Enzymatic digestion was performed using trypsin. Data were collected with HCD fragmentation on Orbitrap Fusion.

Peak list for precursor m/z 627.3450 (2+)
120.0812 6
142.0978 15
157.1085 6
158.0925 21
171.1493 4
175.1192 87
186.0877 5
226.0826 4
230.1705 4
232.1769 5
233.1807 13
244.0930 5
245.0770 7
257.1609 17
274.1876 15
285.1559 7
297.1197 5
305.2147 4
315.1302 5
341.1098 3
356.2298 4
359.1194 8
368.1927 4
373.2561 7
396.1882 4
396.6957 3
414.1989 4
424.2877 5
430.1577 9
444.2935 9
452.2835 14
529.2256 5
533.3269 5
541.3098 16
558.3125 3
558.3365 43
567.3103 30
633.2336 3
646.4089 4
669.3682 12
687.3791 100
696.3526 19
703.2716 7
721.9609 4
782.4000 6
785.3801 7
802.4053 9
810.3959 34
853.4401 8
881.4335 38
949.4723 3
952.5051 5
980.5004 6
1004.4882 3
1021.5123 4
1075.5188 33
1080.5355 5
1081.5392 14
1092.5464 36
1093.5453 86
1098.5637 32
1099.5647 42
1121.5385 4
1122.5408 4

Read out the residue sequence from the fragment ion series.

Neutral precursor mass: 1252.675 Da, from m/z 627.3450 at charge 2+.

Take water plus a proton (19.018) as the start and read the y series from the C-terminus:
y1 175.1192: +156.1014 = R
y2 274.1876: +99.0684 = V
y3 373.2561: +99.0685 = V
y4 444.2935: +71.0374 = A
y5 558.3365: +114.0430 = N
y6 687.3791: +129.0426 = E
y7 802.4053: +115.0262 = D
Last y ion to MH+: 451.28 = F with the terminal +304.21

b series, read from the N-terminus, starting from a proton (1.007):
b1 452.2835: +451.2762 = F with the terminal +304.21
b2 567.3103: +115.0268 = D
b3 696.3526: +129.0423 = E
b4 810.3959: +114.0433 = N
b5 881.4335: +71.0376 = A
b6 980.5004: +99.0669 = V
How far from the last b ion to MH+ minus water? 255.17 = possibly R + V (order not shown)

The peptide assignment is [+304.2071]-FDENAVVR, for which the calculated mass is 1252.674 Da.

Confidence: 99%
Interpreted peaks:
ion	m/z
y(1)	175.1192
y(2)	274.1876
y(3)	373.2561
y(4)	444.2935
y(5)	558.3365
y(6)	687.3791
y(7)	802.4053
b(1)	452.2835
b(2)	567.3103
b(3)	696.3526
b(4)	810.3959
b(5)	881.4335
b(6)	980.5004
y(1)-H2O	157.1085
y(1)-NH3	158.0925
y(2)-NH3	257.1609
y(3)-NH3	356.2298
y(5)-NH3	541.3098
y(6)-H2O	669.3682
y(7)-NH3	785.3801
a(1)	424.2877
a(4)	782.4000
a(5)	853.4401
a(6)	952.5051
internal-NA	186.0877
internal-EN-H2O	226.0826
internal-EN	244.0930
internal-DE	245.0770
internal-NAV	285.1559
internal-ENA-H2O	297.1197
internal-ENA	315.1302
internal-DEN-H2O	341.1098
internal-DEN	359.1194
internal-ENAV	414.1989
internal-DENA	430.1577
imm F	120.0812
intact tag	305.2147